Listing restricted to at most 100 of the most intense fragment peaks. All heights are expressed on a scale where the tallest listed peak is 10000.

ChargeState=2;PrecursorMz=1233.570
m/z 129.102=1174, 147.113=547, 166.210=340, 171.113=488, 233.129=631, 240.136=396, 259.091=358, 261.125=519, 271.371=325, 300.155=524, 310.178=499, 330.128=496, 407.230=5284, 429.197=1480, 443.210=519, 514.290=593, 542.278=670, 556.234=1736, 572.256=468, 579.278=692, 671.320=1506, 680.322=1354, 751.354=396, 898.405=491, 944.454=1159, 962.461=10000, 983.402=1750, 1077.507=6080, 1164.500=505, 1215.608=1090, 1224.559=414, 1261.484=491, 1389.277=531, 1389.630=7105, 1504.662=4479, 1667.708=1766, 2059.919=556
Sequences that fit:
1. VAEELQ(+0.98)KYDPQSDPNATGDPYK (prob. 0.99)
Cleavages seen: 16 of 21
Assignments:
- y1-H2O, 129.102
- y1, 147.113
- b2, 171.113
- PY-CO internal, 233.129
- EE internal, 259.091
- PY internal, 261.125
- b3, 300.155
- y2, 310.178
- AEE internal, 330.128
- y3, 407.230
- b4, 429.197
- AEEL internal, 443.210
- b5, 542.278
- PNATGD internal, 556.234
- y5, 579.278
- b6, 671.320
- y6, 680.322
- y7, 751.354
- y16^2, 898.405
- b8-H2O, 944.454
- y9, 962.461
- b9, 1077.507
- y11, 1164.500
- precursor-H2O^2, 1224.559
- b12, 1389.630
- b13, 1504.662
- y15, 1667.708
- b19, 2059.919

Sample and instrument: The protease used was trypsin. Spectra from Q Exactive.